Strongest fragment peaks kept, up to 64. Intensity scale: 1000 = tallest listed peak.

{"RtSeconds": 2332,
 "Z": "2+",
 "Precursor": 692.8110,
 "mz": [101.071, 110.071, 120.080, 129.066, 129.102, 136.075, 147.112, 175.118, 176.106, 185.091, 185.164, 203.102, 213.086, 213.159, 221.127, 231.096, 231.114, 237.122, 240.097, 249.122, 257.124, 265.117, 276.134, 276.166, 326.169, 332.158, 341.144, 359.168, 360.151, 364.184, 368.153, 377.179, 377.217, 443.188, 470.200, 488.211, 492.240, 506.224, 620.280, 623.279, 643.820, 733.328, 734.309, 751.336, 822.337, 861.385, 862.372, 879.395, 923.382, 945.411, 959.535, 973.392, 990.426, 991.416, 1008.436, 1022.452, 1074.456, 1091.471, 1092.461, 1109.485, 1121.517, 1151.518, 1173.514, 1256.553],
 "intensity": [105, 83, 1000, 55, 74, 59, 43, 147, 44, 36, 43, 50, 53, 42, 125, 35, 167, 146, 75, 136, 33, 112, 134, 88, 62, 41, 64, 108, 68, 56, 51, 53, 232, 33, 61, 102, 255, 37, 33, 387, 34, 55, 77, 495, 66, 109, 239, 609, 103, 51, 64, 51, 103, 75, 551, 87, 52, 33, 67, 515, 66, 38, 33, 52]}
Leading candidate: GAFTEQQMDTTR, probability 99%
Molecular formula: C56H89N17O22S
Share of listed intensity explained: 77%
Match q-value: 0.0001
Protein match: Multidrug resistance protein MdtA-like barrel-sandwich hybrid domain-containing protein (VC_A0047, Q9KNB8)
Protein positions: 155-166
Order taken from the database: G1-A2
Peak labels: 101.071 -> a2; 120.080 -> imm F; 129.066 -> b2; 175.118 -> y1; 185.091 -> int. TT-18; 203.102 -> int. TT; 213.086 -> int. TE-18; 221.127 -> int. FT-28; 231.096 -> int. TE; 231.114 -> int. FT-18; 249.122 -> int. FT; 257.124 -> int. QQ; 276.134 -> b3; 276.166 -> y2; 359.168 -> b4-18; 377.179 -> b4; 377.217 -> y3; 488.211 -> b5-18; 492.240 -> y4; 506.224 -> b5; 623.279 -> y5; 733.328 -> y6-18; 734.309 -> y6-17; 751.336 -> y6; 861.385 -> y7-18; 862.372 -> y7-17; 879.395 -> y7; 990.426 -> y8-18; 991.416 -> y8-17; 1008.436 -> y8; 1091.471 -> y9-18; 1092.461 -> y9-17; 1109.485 -> y9; 1256.553 -> y10

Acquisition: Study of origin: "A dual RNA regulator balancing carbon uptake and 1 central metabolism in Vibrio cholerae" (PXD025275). The sample under study is from Vibrio cholerae O1 biovar El Tor str. N16961. Enzyme used for proteolysis: trypsin. The instrument was Q Exactive Plus, and the fragmentation method was HCD.